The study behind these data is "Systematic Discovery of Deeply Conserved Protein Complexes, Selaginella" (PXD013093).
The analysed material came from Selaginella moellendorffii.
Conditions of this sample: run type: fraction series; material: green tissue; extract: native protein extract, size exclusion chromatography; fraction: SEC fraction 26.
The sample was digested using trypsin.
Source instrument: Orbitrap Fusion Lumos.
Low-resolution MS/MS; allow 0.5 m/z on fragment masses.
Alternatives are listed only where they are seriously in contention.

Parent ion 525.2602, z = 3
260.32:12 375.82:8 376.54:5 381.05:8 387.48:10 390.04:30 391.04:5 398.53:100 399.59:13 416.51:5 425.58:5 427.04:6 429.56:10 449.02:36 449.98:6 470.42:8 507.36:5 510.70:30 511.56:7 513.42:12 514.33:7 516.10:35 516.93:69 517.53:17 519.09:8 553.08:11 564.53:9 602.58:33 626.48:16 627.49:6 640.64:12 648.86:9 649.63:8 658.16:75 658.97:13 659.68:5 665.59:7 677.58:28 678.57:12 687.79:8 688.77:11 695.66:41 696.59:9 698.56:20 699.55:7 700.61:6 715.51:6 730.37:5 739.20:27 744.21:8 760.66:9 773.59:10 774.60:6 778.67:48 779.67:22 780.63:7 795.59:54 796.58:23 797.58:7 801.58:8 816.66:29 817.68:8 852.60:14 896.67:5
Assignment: PSWVTTEFGGHDIK
Estimated probability: 0.95
Mods: none; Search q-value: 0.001; Observed mass: 1572.759 Da
Fragment ions: y2 260.32 | y7(2+) 387.48 | b4 470.42 | y10(2+) 553.08 | y11(2+) 602.58 | y6 626.48 | y6 isotope 627.49 | b12-H2O(2+) 648.86 | b12(2+) 658.16 | y12(2+) 695.66 | y13(2+) 739.20 | y7 773.59 | y7 isotope 774.60